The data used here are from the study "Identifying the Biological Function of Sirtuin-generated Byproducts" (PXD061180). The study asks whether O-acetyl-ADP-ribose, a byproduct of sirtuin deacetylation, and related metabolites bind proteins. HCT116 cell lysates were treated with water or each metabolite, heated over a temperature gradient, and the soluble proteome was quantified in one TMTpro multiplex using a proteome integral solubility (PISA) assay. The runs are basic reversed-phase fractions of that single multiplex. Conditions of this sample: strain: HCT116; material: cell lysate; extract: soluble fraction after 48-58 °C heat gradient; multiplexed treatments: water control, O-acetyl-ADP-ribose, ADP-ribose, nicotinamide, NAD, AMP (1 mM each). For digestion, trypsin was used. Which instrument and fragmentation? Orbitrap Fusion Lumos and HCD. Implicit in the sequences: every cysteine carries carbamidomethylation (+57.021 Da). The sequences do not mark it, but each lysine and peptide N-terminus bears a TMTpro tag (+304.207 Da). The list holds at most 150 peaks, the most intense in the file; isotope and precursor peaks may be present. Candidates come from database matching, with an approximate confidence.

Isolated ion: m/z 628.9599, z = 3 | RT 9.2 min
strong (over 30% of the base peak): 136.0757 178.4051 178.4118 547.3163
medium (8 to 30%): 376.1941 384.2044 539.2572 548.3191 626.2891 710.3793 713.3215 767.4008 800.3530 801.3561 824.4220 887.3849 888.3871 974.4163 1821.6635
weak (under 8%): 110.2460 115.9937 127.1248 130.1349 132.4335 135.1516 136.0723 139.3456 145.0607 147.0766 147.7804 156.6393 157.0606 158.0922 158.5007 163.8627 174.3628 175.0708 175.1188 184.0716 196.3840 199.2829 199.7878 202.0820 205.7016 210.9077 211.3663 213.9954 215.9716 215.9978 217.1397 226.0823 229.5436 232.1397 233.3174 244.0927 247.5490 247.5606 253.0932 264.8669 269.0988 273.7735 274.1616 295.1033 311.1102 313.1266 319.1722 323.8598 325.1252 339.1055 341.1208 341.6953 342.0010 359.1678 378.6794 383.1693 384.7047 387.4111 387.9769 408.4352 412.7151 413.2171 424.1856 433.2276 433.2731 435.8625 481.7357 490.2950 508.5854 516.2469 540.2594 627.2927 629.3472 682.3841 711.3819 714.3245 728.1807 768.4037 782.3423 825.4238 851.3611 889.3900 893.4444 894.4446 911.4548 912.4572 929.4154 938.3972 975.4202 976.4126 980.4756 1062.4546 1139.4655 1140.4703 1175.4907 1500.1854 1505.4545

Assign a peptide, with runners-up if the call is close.
1. QGGYGGSSSSSSYGSGR (99%)

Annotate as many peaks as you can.
175.1188 is y1 | 232.1397 is y2 | 319.1722 is y3 | 376.1941 is y4 | 539.2572 is y5 | 626.2891 is y6 | 713.3215 is y7 | 800.3530 is y8 | 887.3849 is y9 | 974.4163 is y10 | 1175.4907 is y13 | 433.2731 is b1 | 490.2950 is b2 | 547.3163 is b3 | 710.3793 is b4 | 767.4008 is b5 | 824.4220 is b6 | 911.4548 is b7 | 158.0922 is y1-NH3 | 359.1678 is y4-NH3 | 782.3423 is y8-H2O | 893.4444 is b7-H2O | 980.4756 is b8-H2O | 682.3841 is a4 | 145.0607 is int. GS | 147.0766 is int. SS-CO | 157.0606 is int. SS-H2O | 175.0708 is int. SS | 184.0716 is int. GGS-H2O | 202.0820 is int. GGS | 136.0757 is immonium Y | 127.1248 is tag reporter | 130.1349 is tag reporter | 135.1516 is tag reporter | 540.2594 is y5 isotope | 548.3191 is b3 isotope | 627.2927 is y6 isotope | 711.3819 is b4 isotope | 714.3245 is y7 isotope | 768.4037 is b5 isotope | 801.3561 is y8 isotope | 825.4238 is b6 isotope | 888.3871 is y9 isotope | 889.3900 is y9 2nd isotope | 894.4446 is b7-H2O isotope | 912.4572 is b7 isotope | 975.4202 is y10 isotope